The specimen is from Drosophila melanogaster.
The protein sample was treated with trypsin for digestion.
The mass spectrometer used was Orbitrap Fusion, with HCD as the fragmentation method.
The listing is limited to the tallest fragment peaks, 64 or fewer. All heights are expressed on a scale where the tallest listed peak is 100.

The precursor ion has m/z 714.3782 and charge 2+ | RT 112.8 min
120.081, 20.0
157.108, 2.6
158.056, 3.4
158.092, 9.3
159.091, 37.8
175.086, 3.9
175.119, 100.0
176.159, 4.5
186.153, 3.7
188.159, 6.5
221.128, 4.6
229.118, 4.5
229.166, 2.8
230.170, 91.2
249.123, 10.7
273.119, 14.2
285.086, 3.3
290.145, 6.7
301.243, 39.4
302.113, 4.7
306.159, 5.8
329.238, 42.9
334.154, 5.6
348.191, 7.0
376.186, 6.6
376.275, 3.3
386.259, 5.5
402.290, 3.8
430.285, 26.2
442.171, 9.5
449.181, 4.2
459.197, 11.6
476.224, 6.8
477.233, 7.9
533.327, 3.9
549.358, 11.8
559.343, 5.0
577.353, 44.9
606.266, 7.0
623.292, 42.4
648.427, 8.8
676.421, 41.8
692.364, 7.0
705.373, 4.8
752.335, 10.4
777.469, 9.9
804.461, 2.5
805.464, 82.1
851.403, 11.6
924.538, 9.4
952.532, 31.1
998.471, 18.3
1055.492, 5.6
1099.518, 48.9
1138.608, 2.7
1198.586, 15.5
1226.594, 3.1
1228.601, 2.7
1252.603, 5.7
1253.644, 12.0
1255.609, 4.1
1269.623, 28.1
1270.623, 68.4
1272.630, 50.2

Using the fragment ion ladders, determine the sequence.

Given a precursor m/z of 714.3782 and a charge of 2+, the neutral mass equals 1426.742 Da.

Reading the y ions from the C-terminus, with water plus a proton (19.018) as the start:
y1 175.119: +156.101 = R
y2 290.145: +115.026 = D
y3 476.224: +186.079 = W
y4 623.292: +147.068 = F
y5 752.335: +129.043 = E
y6 851.403: +99.068 = V
y7 998.471: +147.068 = F
y8 1099.518: +101.047 = T
Last y -> MH+ (whole peptide): 328.23 = V with the terminal +229.16

The b series goes from the N-terminus, and its starting value is a proton (1.007):
b1 329.238: +328.231 = V with the terminal +229.16
b2 430.285: +101.047 = T
b3 577.353: +147.068 = F
b4 676.421: +99.068 = V
b5 805.464: +129.043 = E
b6 952.532: +147.068 = F
b7 1138.608: +186.076 = W
b8 1253.644: +115.036 = D
Interval from the last b ion to the full peptide (MH+ less H2O): 156.09 = R

The matched sequence, [TMT6plex]-VTFVEFWDR, has a theoretical mass of 1426.745 Da.

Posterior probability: 99%
Fragment ions:
- imm F, 120.081
- y1-H2O, 157.108
- y1-NH3, 158.092
- imm W, 159.091
- y1, 175.119
- internal-TF-CO, 221.128
- internal-VE, 229.118
- cleaved tag, 230.170
- internal-TF, 249.123
- y2-NH3, 273.119
- y2, 290.145
- a1, 301.243
- internal-WD, 302.113
- internal-FW-CO, 306.159
- b1, 329.238
- internal-FW, 334.154
- internal-TFV, 348.191
- internal-FVE, 376.186
- a2, 402.290
- b2, 430.285
- internal-FWD, 449.181
- y3-NH3, 459.197
- y3, 476.224
- internal-TFVE, 477.233
- a3, 549.358
- b3-H2O, 559.343
- b3, 577.353
- y4-NH3, 606.266
- y4, 623.292
- a4, 648.427
- b4, 676.421
- precursor-H2O^2, 705.373
- y5, 752.335
- a5, 777.469
- b5, 805.464
- y6, 851.403
- a6, 924.538
- b6, 952.532
- y7, 998.471
- y8, 1099.518
- b7, 1138.608
- b8, 1253.644